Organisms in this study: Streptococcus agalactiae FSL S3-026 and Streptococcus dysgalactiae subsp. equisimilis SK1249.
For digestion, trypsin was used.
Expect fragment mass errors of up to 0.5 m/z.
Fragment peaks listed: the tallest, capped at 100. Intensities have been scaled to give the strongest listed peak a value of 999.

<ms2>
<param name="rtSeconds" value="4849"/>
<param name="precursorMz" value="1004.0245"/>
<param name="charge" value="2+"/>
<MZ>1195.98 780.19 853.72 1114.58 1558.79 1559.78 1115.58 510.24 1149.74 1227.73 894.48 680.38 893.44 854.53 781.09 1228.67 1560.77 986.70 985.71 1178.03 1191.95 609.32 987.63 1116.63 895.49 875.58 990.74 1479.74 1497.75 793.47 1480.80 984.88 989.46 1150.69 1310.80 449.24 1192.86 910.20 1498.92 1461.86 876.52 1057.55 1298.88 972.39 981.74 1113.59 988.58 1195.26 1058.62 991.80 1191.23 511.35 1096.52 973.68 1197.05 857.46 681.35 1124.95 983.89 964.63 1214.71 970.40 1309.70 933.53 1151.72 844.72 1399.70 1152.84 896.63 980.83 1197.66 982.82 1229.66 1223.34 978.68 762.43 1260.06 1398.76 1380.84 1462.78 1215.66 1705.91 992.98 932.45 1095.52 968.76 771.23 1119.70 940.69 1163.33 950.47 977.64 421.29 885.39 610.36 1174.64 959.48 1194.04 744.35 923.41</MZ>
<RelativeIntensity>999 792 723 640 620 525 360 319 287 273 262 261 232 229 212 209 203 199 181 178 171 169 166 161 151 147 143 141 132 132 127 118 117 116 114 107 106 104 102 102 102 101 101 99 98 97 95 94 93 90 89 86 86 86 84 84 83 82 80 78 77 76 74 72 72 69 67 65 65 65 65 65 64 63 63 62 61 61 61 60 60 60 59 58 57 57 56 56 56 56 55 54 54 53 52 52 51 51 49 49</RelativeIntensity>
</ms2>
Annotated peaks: 510.24 y4; 609.32 y5 +V; 680.38 y6 +A; 793.47 y7 +I; 894.48 y8 +T; 1057.55 y9 +Y; 1114.58 y10 +G; 1227.73 y11 +I; 1461.86 y13 +SF; 1558.79 y14 +P; 780.19 y14++; 1705.91 y15 +F; 853.72 y15++; 910.20 y16++ +I; 449.24 b4; 893.44 b8; 950.47 b9 +G; 1113.59 b10 +Y; 1214.71 b11 +T; 1398.76 b13 +IA; 1497.75 b14 +V; 762.43 b7-H2O; 875.58 b8-H2O; 932.45 b9-H2O; 1095.52 b10-H2O; 1309.70 b12-H2O; 1380.84 b13-H2O; 1479.74 b14-H2O; 421.29 a4; 511.35 y4 isotope; 610.36 y5 isotope; 681.35 y6 isotope; 876.52 b8-H2O isotope; 895.49 y8 isotope; 1115.58 y10 isotope; 1215.66 b11 isotope; 1228.67 y11 isotope; 1462.78 y13 isotope; 1480.80 b14-H2O isotope; 1498.92 b14 isotope; 1559.78 y14 isotope
Match: STIFPSFIGYTIAVYDGR (prob. 0.90)
PTMs: none
Elemental formula: C95H139N21O27
Theoretical neutral mass: 2006.0149 Da
Error: +9.7 ppm
Explained intensity: 54%
Protein: Small ribosomal subunit protein uS19 (rpsS, P66499)
Position in protein: 38-55
Protein's organism: Streptococcus agalactiae